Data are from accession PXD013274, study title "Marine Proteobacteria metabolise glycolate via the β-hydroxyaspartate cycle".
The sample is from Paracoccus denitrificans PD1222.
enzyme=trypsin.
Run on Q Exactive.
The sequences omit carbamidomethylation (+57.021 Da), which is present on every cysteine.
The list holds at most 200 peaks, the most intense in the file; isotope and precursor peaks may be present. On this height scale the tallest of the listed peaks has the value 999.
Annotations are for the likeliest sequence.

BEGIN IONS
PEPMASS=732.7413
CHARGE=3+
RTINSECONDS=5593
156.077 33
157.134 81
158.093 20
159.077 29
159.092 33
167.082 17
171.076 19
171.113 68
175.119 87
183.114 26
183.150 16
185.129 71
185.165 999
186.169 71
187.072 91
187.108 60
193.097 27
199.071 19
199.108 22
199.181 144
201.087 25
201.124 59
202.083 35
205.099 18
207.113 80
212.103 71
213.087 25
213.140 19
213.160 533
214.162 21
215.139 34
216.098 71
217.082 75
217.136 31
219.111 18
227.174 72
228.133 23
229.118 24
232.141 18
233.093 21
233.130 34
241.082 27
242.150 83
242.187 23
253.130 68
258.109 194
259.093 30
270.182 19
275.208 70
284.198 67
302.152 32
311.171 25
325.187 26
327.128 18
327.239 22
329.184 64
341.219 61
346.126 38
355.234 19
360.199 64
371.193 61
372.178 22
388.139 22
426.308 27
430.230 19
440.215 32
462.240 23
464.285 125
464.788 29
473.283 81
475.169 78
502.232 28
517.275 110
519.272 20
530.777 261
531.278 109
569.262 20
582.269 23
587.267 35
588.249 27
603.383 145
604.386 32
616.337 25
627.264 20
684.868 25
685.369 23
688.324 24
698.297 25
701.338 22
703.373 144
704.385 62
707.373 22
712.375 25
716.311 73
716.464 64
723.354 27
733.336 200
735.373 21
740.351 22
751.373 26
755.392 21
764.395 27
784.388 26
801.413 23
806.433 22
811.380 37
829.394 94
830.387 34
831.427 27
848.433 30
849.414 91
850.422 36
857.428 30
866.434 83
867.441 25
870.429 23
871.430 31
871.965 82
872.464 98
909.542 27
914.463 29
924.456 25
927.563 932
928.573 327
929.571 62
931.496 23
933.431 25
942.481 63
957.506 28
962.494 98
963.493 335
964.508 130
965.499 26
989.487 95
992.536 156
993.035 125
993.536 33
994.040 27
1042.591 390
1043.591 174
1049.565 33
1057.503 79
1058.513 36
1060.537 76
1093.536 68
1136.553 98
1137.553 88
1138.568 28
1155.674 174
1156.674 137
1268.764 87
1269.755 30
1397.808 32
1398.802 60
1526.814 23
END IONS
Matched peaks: 275.208 = y2 +KK; 603.383 = y6; 716.464 = y7 +L; 927.563 = y9 +PN; 464.285 = y9^2+; 1042.591 = y10 +D; 1155.674 = y11 +L; 1268.764 = y12 +L; 1397.808 = y13 +E; 871.965 = y16^2+ +SEE; 992.536 = y19^2+ +AGL; 213.160 = b2 +VL; 284.198 = b3 +A; 341.219 = b4 +G; 185.165 = a2; 157.134 = internal LA-CO; 159.077 = internal SA; 171.113 = internal GL; 183.114 = internal LS-H2O; 185.129 = internal LA; 199.071 = internal SE-H2O; 199.181 = internal LL-CO; 201.124 = internal LS; 212.103 = internal PN; 213.087 = internal DP; 216.098 = internal GSA; 217.082 = internal SE; 227.174 = internal LL; 228.133 = internal NL; 229.118 = internal LD; 241.082 = internal EE-H2O; 242.150 = internal LAG; 242.187 = internal LK; 259.093 = internal EE; 325.187 = internal PNL; 327.128 = internal DPN; 329.184 = internal AGLS; 346.126 = internal SEE; 355.234 = internal LAGL; 372.178 = internal EEL; 440.215 = internal LDPN; 475.169 = internal SEEE; 186.169 = a2 13C; 214.162 = b2 13C; 464.788 = y9^2+ 13C; 604.386 = y6 13C; 872.464 = y16^2+ 13C; 928.573 = y9 13C; 929.571 = y9 13C2; 993.035 = y19^2+ 13C; 993.536 = y19^2+ 13C2; 994.040 = y19^2+ 13C3; 1043.591 = y10 13C; 1156.674 = y11 13C
Peptide call: VLAGLSEEELLDPNLGSALKK [very high, 99%]
Modified residues: none
Mass error: -1.3 ppm
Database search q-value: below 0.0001
Protein: Polyribonucleotide nucleotidyltransferase (pnp, A1B5P9)
Location: 282-302
Precursor neutral mass: 2195.202 Da
Stretches of unproven order: V1-L2, S6-E8, P13-N14, G16-L19
Looks chimeric with: SNFLLHYNFPPYSVGEVGR [z=3] - 175.119 = y1; 202.083 = b2; 232.141 = y2; 517.275 = y5; 703.373 = y7; 712.375 = b6; 866.434 = y8; 963.493 = y9; 989.487 = b8; 1136.553 = b9